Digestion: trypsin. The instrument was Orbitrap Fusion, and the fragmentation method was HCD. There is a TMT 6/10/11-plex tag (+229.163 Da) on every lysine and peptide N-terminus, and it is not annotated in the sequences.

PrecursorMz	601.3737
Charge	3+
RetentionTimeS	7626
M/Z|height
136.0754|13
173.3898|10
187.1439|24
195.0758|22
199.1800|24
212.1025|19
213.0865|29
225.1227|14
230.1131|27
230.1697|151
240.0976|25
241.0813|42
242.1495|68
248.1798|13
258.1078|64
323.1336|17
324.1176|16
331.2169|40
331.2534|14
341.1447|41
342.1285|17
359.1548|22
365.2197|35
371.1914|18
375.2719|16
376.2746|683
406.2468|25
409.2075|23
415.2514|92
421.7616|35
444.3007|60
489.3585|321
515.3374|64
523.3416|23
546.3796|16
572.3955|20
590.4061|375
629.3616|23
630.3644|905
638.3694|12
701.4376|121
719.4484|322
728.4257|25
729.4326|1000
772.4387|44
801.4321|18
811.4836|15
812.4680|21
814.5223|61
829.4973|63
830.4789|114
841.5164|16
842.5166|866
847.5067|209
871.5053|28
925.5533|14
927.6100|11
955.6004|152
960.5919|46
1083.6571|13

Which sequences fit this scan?
TLADVLIQETIK
Confidence: very high
Other candidates: none

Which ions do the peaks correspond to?
QE-CO internal = 230.11, intact tag = 230.17, QE-H2O internal = 240.10, IQ internal = 242.15, QE internal = 258.11, b1 = 331.22, QET-H2O internal = 341.14, QET internal = 359.15, IQE internal = 371.19, y1 = 376.27, y5-H2O(2+) = 415.25, b2 = 444.30, y2 = 489.36, b3 = 515.34, y3-H2O = 572.40, y3 = 590.41, b4 = 630.36, y4-H2O = 701.44, y4 = 719.45, b5 = 729.43, a6 = 814.52, y5-H2O = 829.50, y5-NH3 = 830.48, b6 = 842.52, y5 = 847.51, a7 = 927.61, b7 = 955.60, y6 = 960.59, b8 = 1083.66

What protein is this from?
Inositol polyphosphate 1-phosphatase (Ipp, O76455), residues 57 to 68.

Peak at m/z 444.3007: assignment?
For m/z 444.3007, the assignment is b2: the first 2 residues (TL), charge 1+.